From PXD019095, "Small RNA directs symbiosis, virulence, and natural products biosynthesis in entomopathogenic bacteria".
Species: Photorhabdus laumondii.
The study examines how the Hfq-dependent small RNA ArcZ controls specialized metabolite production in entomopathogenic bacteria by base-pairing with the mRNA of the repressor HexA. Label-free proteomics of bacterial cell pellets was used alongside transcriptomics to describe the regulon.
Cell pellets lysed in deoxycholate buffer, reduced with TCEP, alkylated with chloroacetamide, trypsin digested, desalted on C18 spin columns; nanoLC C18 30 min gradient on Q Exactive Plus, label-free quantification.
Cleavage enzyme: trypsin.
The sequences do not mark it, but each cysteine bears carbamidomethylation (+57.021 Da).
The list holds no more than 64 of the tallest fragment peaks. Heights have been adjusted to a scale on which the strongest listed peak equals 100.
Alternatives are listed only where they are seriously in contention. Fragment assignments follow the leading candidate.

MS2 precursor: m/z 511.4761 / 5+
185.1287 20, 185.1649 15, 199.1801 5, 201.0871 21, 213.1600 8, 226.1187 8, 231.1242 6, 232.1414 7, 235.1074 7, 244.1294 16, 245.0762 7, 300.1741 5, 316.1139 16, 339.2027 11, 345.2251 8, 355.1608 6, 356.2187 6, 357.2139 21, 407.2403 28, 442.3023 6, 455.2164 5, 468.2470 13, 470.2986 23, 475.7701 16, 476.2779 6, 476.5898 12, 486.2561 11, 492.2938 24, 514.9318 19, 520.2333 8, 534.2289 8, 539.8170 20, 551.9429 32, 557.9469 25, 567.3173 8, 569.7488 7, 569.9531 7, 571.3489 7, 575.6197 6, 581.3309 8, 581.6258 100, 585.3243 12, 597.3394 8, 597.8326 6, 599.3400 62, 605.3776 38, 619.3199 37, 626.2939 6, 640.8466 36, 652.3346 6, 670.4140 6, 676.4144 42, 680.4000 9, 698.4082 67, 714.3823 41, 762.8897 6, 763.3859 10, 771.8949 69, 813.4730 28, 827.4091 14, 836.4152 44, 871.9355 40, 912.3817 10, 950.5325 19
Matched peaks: int LA at 185.1287 | int VL-CO at 185.1649 | int AE at 201.0871 | int VL at 213.1600 | b(2)-H2O+ at 226.1187 | y(2)+ at 232.1414 | int FS at 235.1074 | b(2)+ at 244.1294 | int ED at 245.0762 | b(5)++ at 300.1741 | int AED at 316.1139 | b(3)-H2O+ at 339.2027 | y(3)+ at 345.2251 | int IIE at 356.2187 | b(3)+ at 357.2139 | y(7)++ at 407.2403 | a(4)+ at 442.3023 | b(4)+ at 470.2986 | y(8)++ at 475.7701 | y(8)++ M+1 at 476.2779 | y(12)+++ at 476.5898 | y(4)+ at 492.2938 | y(13)+++ at 514.9318 | y(9)++ at 539.8170 | y(14)+++ at 557.9469 | a(5)+ at 571.3489 | b(5)-H2O+ at 581.3309 | y(15)+++ at 581.6258 | b(5)+ at 599.3400 | y(5)+ at 605.3776 | y(16)+++ at 619.3199 | y(11)++ at 640.8466 | a(6)+ at 670.4140 | y(6)+ at 676.4144 | b(6)-H2O+ at 680.4000 | b(6)+ at 698.4082 | y(12)++ at 714.3823 | y(13)-H2O++ at 762.8897 | y(13)-NH3++ at 763.3859 | y(13)++ at 771.8949 | y(7)+ at 813.4730 | y(14)-H2O++ at 827.4091 | y(14)++ at 836.4152 | y(15)++ at 871.9355 | y(8)+ at 950.5325
Interpretation: DKIIEVLAEDFSDKHHALFLGR
Match probability: 99%
PTMs: none
Explained intensity: 86%
Bonds covered: 18 of 21
Measured neutral mass: 2552.344 Da